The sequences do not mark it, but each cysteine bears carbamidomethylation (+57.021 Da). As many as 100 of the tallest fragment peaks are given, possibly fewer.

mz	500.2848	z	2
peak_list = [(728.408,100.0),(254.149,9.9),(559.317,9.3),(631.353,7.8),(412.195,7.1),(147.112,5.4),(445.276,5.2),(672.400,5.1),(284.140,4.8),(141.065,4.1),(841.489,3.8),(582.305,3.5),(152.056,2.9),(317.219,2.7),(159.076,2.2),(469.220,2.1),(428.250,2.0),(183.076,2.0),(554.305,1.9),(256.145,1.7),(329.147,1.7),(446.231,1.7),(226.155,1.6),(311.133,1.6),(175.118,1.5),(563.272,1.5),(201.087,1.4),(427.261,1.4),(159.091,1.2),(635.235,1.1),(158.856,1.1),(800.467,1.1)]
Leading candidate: GTLPWQGLK 99%
PTMs: none
Elemental formula: C47H74N12O12
Theoretical neutral mass: 998.5549 Da
Matched intensity: 82%
Bonds covered: 6 of 8
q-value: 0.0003
Precursor neutral mass: 998.555 Da
Stretches of unproven order: G1-T2, G7-L8
Explained peaks:
y6+: 728.408
b3-H2O+: 254.149
y5+: 631.353
PWQ internal: 412.195
y1+: 147.112
y4+: 445.276
PW internal: 284.140
b2-H2O+: 141.065
y7+: 841.489
PWQGL internal: 582.305
y3+: 317.219
b2+: 159.076
PWQG internal: 469.220
y4-NH3+: 428.250
PW-CO internal: 256.145
W immonium: 159.091

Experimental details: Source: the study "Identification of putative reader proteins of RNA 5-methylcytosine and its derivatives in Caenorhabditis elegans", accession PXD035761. The sample was sourced from Caenorhabditis elegans. Sample details: material: whole worm lysate, RNA bait pulldown; time: gravid adult; medium: NGM plates with E. coli HB101. The sample was digested using trypsin. The peptides were measured on Q Exactive. Multiply charged fragments may be listed at their singly charged m/z, since the data were charge-deconvoluted.